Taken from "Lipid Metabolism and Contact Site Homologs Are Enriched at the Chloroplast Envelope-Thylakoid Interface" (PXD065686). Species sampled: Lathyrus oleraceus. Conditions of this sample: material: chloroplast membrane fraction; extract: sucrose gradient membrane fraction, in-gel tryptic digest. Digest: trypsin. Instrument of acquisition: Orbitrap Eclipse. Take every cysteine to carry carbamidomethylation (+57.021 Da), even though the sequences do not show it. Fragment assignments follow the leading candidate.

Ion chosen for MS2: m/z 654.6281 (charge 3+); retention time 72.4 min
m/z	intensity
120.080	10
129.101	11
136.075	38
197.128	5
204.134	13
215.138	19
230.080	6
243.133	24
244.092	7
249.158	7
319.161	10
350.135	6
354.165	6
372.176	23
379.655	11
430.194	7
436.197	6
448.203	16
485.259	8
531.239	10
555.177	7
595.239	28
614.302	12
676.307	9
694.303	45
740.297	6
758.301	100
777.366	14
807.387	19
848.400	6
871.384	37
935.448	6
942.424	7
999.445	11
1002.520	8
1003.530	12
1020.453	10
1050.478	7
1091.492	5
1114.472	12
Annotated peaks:
204.13,y2 +GK
319.16,y3 +D
448.20,y4 +E
595.24,y5 +M[+15.9949]
758.30,y6 +Y
379.66,y6++
871.38,y7 +I
436.20,y7++
942.42,y8 +A
999.45,y9 +G
1114.47,y10 +D
243.13,b2 +LE
372.18,b3 +E
485.26,b4 +L
614.30,b5 +E
777.37,b6 +Y
848.40,b7 +A
1020.45,b9 +DG
1091.49,b10 +A
129.10,y1-H2O
430.19,y4-H2O
531.24,y5-CH4SO
694.30,y6-CH4SO
740.30,y6-H2O
807.39,y7-CH4SO
935.45,y9-CH4SO
1050.48,y10-CH4SO
354.17,b3-H2O
215.14,a2
244.09,int. ADG
350.14,int. YAD
555.18,int. YM[+15.9949]ED
136.08,immonium Y
Candidates:
1) LEELEYADGAIYM[+15.9949]EDGK: 99%
Mods: oxidation on M13
Formula: C85H128N18O33S
Cleavages seen: 14 of 16
Species: Pisum sativum
Measured neutral mass: 1960.862 Da
Residues the ladder does not order: L1-E2, G16-K17